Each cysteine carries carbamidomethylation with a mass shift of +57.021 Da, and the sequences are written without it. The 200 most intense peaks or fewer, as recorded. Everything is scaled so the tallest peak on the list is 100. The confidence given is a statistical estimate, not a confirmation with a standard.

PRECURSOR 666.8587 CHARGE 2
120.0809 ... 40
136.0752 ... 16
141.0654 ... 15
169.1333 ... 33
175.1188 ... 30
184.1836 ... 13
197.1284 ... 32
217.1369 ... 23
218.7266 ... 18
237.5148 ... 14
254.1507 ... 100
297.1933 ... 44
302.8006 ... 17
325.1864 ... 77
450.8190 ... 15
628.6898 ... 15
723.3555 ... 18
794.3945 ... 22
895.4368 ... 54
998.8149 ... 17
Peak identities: 120.08 -> imm F; 169.13 -> a2; 175.12 -> y1; 197.13 -> b2; 254.15 -> b3; 297.19 -> a4; 325.19 -> b4; 723.36 -> y6; 794.39 -> y7; 895.44 -> y8
Potential peptides:
1. [Delta:H(2)C(2)]-LGGAITAGCFLAR (0.90)
PTMs: an acetaldehyde adduct on the N-terminus; Calculated monoisotopic mass: 1331.7020 Da; Explained intensity: 74%; Cleavages seen: 7 of 12; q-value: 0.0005; Protein: Probable cytosol aminopeptidase (pepA, B4F2N1); Position in protein: 443-455; Taxon: Proteus mirabilis; Residues whose order the peaks leave open: L1-G2, G8-A12

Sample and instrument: Species in the dataset: Candida albicans and Proteus mirabilis HI4320. Experimental condition: strain: HI4320; medium: KBM cell culture medium; treatment: none (unconditioned medium); time: 5 h. Proteins were cut into peptides with trypsin. The measurements were made on Q Exactive HF.